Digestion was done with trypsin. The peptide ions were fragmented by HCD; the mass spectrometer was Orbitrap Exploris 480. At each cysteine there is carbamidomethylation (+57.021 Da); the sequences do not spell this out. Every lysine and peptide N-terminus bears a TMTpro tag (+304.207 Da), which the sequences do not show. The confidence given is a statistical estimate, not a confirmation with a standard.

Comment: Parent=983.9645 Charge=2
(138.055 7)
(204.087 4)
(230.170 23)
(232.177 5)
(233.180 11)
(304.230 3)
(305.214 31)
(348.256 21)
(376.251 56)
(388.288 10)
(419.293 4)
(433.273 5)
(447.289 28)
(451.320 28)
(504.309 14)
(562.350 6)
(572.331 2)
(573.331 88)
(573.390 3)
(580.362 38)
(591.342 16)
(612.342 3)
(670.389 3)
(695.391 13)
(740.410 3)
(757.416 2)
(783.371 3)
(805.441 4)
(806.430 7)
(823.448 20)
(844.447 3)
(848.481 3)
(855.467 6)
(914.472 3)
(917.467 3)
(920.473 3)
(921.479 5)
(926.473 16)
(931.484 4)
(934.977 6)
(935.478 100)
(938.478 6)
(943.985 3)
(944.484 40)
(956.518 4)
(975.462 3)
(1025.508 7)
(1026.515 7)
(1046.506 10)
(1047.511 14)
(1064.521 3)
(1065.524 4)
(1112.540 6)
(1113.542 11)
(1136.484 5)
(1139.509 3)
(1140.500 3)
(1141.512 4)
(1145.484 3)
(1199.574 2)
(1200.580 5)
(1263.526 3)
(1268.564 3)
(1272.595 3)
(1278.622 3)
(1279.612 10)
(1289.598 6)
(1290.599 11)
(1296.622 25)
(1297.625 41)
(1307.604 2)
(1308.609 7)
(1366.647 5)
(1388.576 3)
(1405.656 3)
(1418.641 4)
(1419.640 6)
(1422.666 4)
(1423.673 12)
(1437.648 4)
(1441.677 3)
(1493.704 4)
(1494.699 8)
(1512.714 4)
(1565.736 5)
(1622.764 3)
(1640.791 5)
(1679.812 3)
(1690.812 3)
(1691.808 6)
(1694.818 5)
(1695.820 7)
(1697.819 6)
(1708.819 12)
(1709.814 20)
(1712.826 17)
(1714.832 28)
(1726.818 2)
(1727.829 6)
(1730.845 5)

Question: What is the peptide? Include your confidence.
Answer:
  AAGS[Phospho]PSSSDQDEK (0.98)

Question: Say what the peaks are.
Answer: [(451.320, "y1"), (580.362, "y2"), (695.391, "y3"), (823.448, "y4"), (938.478, "y5"), (1025.508, "y6"), (1112.540, "y7"), (1199.574, "y8"), (1296.622, "y9"), (376.251, "b1"), (447.289, "b2"), (504.309, "b3"), (562.350, "y2-H2O"), (805.441, "y4-H2O"), (920.473, "y5-H2O"), (1278.622, "y9-H2O"), (1422.666, "y11-H3PO4"), (1493.704, "y12-H3PO4"), (573.331, "b4-H3PO4"), (670.389, "b5-H3PO4"), (757.416, "b6-H3PO4"), (844.447, "b7-H3PO4"), (931.484, "b8-H3PO4"), (1046.506, "b9-H3PO4"), (1289.598, "b11-H3PO4"), (1418.641, "b12-H3PO4"), (348.256, "a1"), (419.293, "a2"), (934.977, "precursor-H3PO4++"), (305.214, "whole tag"), (1026.515, "y6 iso1"), (1419.640, "b12-H3PO4 iso1")]

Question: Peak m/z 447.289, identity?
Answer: Assignment for m/z 447.289: b2, i.e. the first 2 residues (AA), charge 1+.

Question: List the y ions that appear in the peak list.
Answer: y1, y2, y3, y4, y5, y6, y7, y8 and y9.

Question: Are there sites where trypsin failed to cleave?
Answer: Zero.

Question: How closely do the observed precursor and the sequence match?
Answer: Compared with the calculated m/z (983.9662), the error amounts to -1.7 ppm.